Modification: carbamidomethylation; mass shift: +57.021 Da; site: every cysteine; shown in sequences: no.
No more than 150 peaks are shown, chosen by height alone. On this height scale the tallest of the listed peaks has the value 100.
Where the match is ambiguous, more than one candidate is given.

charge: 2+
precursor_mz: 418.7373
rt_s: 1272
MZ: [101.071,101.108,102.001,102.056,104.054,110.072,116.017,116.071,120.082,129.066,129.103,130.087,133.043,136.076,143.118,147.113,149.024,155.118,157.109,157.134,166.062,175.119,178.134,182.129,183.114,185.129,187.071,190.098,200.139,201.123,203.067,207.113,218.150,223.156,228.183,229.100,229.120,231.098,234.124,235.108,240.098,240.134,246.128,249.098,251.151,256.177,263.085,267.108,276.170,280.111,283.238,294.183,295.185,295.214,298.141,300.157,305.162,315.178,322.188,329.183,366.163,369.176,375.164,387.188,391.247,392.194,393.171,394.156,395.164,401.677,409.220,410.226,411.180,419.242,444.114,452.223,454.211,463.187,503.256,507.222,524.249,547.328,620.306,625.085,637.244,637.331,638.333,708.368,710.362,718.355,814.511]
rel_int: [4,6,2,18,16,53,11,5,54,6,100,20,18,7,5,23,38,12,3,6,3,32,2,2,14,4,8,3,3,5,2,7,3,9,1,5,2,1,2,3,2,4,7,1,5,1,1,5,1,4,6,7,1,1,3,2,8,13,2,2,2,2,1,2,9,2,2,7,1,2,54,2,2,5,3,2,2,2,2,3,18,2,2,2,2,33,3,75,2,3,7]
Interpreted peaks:
* 101.108 = a1
* 120.082 = imm. F
* 157.109 = y1-18
* 175.119 = y1
* 182.129 = b2-18
* 183.114 = b2-17
* 200.139 = b2
* 295.214 = b3-18
* 300.157 = int. AID
* 305.162 = y2-17
* 322.188 = y2
* 387.188 = int. AIDS
* 392.194 = y3-17
* 409.220 = y3
* 410.226 = y3 isotope
* 507.222 = y4-17
* 524.249 = y4
* 620.306 = y5-17
* 637.331 = y5
* 638.333 = y5 isotope
* 708.368 = y6
Proposed peptides: {"KAIDSFR": "99%"}
Mods: none
Chemical formula: C37H61N11O11
Explained intensity: 38%
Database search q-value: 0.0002
Order not shown by the fragments: none

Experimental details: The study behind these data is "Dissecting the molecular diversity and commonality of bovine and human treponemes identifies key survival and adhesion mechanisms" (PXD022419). The sample: material: cell pellet. Protein cleavage by trypsin. MS used: Q Exactive.